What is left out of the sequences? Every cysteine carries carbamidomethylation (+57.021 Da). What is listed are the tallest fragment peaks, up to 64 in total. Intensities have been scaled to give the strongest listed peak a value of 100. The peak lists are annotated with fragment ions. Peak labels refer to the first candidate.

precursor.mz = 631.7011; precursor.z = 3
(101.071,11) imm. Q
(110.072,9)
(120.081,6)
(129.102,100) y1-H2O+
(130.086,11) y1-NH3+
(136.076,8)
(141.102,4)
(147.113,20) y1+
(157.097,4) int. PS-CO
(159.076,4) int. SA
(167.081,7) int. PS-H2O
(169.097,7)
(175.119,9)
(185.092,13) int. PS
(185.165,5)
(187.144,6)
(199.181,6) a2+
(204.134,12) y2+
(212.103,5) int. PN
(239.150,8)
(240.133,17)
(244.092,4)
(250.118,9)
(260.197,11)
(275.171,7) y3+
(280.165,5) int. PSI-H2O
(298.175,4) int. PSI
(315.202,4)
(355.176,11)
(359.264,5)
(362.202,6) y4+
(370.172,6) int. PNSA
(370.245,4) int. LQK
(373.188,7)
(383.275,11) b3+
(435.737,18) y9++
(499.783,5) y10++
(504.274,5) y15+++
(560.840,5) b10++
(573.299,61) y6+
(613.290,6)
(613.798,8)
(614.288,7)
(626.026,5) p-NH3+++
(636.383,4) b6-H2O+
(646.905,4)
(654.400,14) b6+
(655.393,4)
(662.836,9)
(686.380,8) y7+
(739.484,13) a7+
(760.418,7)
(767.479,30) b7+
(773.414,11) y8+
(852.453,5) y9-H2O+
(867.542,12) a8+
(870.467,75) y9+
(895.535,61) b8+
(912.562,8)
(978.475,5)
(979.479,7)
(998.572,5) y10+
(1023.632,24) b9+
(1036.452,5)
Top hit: LIRPSSLQKPSIPNSAGK, probability 0.99
PTMs: none; Elemental formula: C83H145N25O25; Explained intensity: 75%; Cleavages seen: 12 of 17; Source protein: Uncharacterized protein CXorf66 (CXorf66, Q5JRM2); Species: Homo sapiens; Observed mass: 1892.081 Da; Stretches of unproven order: L1-R3, P4-S6, P13-N14

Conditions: Sample species: Homo sapiens. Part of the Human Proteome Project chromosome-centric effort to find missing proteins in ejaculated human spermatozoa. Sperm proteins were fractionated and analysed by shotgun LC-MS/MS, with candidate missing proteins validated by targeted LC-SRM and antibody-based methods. Recorded for this sample: material: ejaculated spermatozoa. Digested with trypsin. Fragmentation used: HCD.